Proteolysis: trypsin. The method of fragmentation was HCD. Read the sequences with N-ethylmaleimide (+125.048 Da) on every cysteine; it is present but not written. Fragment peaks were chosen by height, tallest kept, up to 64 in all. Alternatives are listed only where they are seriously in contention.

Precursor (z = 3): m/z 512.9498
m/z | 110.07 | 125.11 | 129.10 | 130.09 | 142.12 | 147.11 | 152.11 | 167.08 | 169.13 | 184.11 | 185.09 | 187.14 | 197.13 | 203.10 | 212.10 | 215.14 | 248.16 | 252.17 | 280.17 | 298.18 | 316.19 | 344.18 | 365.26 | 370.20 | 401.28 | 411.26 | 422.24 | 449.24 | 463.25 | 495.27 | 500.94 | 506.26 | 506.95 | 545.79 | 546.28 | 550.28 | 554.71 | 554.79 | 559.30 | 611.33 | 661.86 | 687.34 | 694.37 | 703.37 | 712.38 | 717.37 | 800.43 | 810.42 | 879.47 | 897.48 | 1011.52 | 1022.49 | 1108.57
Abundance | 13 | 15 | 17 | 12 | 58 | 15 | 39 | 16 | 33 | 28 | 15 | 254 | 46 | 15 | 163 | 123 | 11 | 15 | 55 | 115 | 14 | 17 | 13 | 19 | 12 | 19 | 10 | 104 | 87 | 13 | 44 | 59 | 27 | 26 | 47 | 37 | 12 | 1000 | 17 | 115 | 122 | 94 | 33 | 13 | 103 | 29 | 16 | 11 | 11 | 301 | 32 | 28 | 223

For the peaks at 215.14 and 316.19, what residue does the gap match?
The gap comes to 101.05. The residue that fits is threonine (T), residue mass 101.05.

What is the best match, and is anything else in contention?
LTTIPNPLHNTSTK
Est. probability: 99%
Alternatives: nothing close

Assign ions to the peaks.
147.11	y1
248.16	y2
550.28	y5
687.34	y6
344.18	y6^2
800.43	y7
897.48	y8
449.24	y8^2
1011.52	y9
506.26	y9^2
1108.57	y10
554.79	y10^2
611.33	y11^2
661.86	y12^2
712.38	y13^2
215.14	b2
316.19	b3
129.10	y1-18
130.09	y1-17
879.47	y8-18
545.79	y10-18^2
546.28	y10-17^2
703.37	y13-18^2
197.13	b2-18
298.18	b3-18
411.26	b4-18
187.14	a2
506.95	prec-18^3
184.11	internal-PN-28
185.09	internal-TT-18
203.10	internal-TT
212.10	internal-PN
422.24	internal-IPNP
559.30	internal-PNPLH
110.07	Imm-H

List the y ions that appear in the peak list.
y1, y2, y5, y6, y7, y8, y9, y10, y11, y12 and y13.